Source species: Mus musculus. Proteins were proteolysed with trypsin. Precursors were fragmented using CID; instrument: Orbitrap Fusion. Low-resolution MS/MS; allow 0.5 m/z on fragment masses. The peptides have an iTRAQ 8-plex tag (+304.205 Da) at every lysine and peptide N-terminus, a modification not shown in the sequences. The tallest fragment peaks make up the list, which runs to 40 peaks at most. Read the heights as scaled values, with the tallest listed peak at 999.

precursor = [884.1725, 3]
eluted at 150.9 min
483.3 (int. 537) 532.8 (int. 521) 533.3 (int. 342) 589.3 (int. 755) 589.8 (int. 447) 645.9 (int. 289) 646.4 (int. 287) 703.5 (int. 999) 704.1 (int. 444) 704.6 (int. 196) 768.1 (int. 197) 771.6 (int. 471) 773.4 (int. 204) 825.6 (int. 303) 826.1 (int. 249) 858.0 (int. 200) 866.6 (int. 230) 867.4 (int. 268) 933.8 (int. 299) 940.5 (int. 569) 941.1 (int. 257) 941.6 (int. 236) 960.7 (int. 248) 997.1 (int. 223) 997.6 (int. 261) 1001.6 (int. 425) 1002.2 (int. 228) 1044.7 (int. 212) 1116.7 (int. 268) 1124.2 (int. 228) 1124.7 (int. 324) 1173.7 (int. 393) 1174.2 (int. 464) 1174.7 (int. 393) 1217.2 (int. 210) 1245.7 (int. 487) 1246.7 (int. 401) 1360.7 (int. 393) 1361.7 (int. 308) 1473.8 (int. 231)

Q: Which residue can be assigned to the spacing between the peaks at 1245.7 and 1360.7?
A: Gap: 115.0 | Match: aspartate (D) | Residue mass: 115.0

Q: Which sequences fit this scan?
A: VKEVLLDEDDDLWIALR (99%)

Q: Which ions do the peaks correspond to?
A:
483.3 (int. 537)[b3²⁺] 532.8 (int. 521)[b4²⁺] 533.3 (int. 342)[n/a] 589.3 (int. 755)[n/a] 589.8 (int. 447)[n/a] 645.9 (int. 289)[b6²⁺] 646.4 (int. 287)[n/a] 703.5 (int. 999)[b7²⁺] 704.1 (int. 444)[n/a] 704.6 (int. 196)[n/a] 768.1 (int. 197)[b8²⁺] 771.6 (int. 471)[y6] 773.4 (int. 204)[n/a] 825.6 (int. 303)[b9²⁺] 826.1 (int. 249)[n/a] 858.0 (int. 200)[n/a] 866.6 (int. 230)[n/a] 867.4 (int. 268)[n/a] 933.8 (int. 299)[n/a] 940.5 (int. 569)[b11²⁺] 941.1 (int. 257)[n/a] 941.6 (int. 236)[n/a] 960.7 (int. 248)[n/a] 997.1 (int. 223)[b12²⁺] 997.6 (int. 261)[n/a] 1001.6 (int. 425)[y8] 1002.2 (int. 228)[n/a] 1044.7 (int. 212)[n/a] 1116.7 (int. 268)[y9] 1124.2 (int. 228)[y16²⁺] 1124.7 (int. 324)[n/a] 1173.7 (int. 393)[n/a] 1174.2 (int. 464)[n/a] 1174.7 (int. 393)[n/a] 1217.2 (int. 210)[n/a] 1245.7 (int. 487)[y10] 1246.7 (int. 401)[y10+i] 1360.7 (int. 393)[y11] 1361.7 (int. 308)[y11+i] 1473.8 (int. 231)[y12]

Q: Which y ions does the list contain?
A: y6, y8, y9, y10, y11, y12 and y16.

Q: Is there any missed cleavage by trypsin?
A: 1, on the C-terminal side of K2.

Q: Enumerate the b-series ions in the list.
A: b3, b4, b6, b7, b8, b9, b11 and b12.

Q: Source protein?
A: Syntaxin-binding protein 1 (Stxbp1, O08599), residues 276 to 292.